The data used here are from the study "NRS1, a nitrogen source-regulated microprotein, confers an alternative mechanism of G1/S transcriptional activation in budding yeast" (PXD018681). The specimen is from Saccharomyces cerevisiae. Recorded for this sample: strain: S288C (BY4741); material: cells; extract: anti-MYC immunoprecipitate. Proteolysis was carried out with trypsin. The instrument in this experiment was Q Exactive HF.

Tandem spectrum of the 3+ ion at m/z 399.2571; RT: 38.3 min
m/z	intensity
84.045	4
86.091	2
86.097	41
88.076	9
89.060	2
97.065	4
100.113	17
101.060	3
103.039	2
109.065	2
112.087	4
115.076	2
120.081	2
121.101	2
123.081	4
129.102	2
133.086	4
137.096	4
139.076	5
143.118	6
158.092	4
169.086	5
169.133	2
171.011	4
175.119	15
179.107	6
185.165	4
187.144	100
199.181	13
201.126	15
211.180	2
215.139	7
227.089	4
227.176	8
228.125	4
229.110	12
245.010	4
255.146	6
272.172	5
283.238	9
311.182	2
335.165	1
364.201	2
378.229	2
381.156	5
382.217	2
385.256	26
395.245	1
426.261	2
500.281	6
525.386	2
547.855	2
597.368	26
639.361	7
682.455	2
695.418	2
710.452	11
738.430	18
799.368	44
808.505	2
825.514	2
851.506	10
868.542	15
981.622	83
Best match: TIILVRDLPR
How sure: firm, 99%
Could also be: nothing close
Elemental formula: C54H98N16O14 | Theoretical neutral mass: 1194.7448 Da | Precursor error: +3.9 ppm | Backbone bonds with an ion: 8 of 9 | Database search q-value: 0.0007 | Organism: Saccharomyces cerevisiae | Neutral mass: 1194.749 Da
Marked peaks:
84.045	4	?
86.091	2	?
86.097	41	imm. L/I
88.076	9	?
89.060	2	?
97.065	4	?
100.113	17	?
101.060	3	?
103.039	2	?
109.065	2	?
112.087	4	imm. R-NH3
115.076	2	?
120.081	2	?
121.101	2	?
123.081	4	?
129.102	2	?
133.086	4	?
137.096	4	?
139.076	5	?
143.118	6	?
158.092	4	y1-NH3
169.086	5	?
169.133	2	?
171.011	4	?
175.119	15	y1
179.107	6	?
185.165	4	?
187.144	100	a2
199.181	13	internal II-CO
201.126	15	?
211.180	2	?
215.139	7	b2
227.089	4	?
227.176	8	internal II
228.125	4	?
229.110	12	?
245.010	4	?
255.146	6	y2-NH3
272.172	5	y2
283.238	9	?
311.182	2	?
335.165	1	?
364.201	2	?
378.229	2	y6²⁺
381.156	5	?
382.217	2	?
385.256	26	y3
395.245	1	?
426.261	2	y7-NH3²⁺
500.281	6	y4
525.386	2	?
547.855	2	y9²⁺
597.368	26	?
639.361	7	y5-NH3
682.455	2	?
695.418	2	?
710.452	11	?
738.430	18	y6-NH3
799.368	44	?
808.505	2	?
825.514	2	?
851.506	10	y7-NH3
868.542	15	y7
981.622	83	y8